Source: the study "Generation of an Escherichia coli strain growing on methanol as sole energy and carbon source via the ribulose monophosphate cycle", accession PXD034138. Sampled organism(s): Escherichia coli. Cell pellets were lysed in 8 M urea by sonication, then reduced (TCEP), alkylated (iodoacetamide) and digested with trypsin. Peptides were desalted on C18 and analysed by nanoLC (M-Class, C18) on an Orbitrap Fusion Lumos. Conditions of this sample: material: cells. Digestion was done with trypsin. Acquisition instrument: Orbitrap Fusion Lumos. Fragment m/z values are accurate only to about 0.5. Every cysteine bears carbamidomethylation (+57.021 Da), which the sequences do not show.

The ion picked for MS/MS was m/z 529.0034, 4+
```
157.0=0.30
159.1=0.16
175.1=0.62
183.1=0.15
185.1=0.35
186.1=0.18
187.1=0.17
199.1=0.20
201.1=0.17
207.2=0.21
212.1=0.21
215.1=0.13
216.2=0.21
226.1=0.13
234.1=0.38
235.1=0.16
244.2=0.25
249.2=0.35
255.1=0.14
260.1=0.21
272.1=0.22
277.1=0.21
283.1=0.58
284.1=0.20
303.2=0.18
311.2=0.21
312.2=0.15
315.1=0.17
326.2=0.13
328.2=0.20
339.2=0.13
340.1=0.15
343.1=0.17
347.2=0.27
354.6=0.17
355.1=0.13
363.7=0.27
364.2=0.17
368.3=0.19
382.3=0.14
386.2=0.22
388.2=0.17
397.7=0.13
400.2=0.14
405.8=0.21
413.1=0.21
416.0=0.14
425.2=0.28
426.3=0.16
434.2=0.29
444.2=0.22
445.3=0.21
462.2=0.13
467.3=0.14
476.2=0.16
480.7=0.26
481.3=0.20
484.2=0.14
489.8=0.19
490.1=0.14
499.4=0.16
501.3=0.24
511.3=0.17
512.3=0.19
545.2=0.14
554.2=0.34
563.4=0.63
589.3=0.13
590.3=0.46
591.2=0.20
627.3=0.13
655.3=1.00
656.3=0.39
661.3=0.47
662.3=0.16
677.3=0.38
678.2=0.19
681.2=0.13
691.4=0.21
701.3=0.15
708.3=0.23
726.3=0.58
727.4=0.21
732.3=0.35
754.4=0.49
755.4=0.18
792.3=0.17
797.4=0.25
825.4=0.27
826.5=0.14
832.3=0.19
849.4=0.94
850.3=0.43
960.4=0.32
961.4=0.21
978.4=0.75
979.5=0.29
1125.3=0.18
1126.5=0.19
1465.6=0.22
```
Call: TWRPNVAYFEGDNEMKR 99%
Monoisotopic mass: 2111.9847 Da
Mass error: -0.1 ppm
Matched intensity: 43%
Source protein: Aspartate 1-decarboxylase (panD, P0A792)
Location: 100-116
Measured neutral mass: 2111.984 Da
Order not fixed by the main ion series: T1-R3, P4-N5, Y8-F9, N13-E14
Marked peaks:
b5 655.3
y7 849.4
y8 978.4
y4 or y9++ 563.4
y1 175.1
a6 726.3
b6 754.4
b11++ 661.3
y7 13C 850.3
b5 13C 656.3
y5 677.3
y1-H2O 157.0
y8 13C 979.5
y3 434.2
y7++ 425.2
b7 825.4
a7 797.4
b3 444.2
a2 260.1
b5++ 328.2
y5 13C 678.2
y7-NH3 832.3
y8++ 489.8
b6 13C 755.4
y2 303.2
y6 792.3
Imm-W 159.1
b7 13C 826.5
y4-H2O 545.2
y5++ 339.2
a5 627.3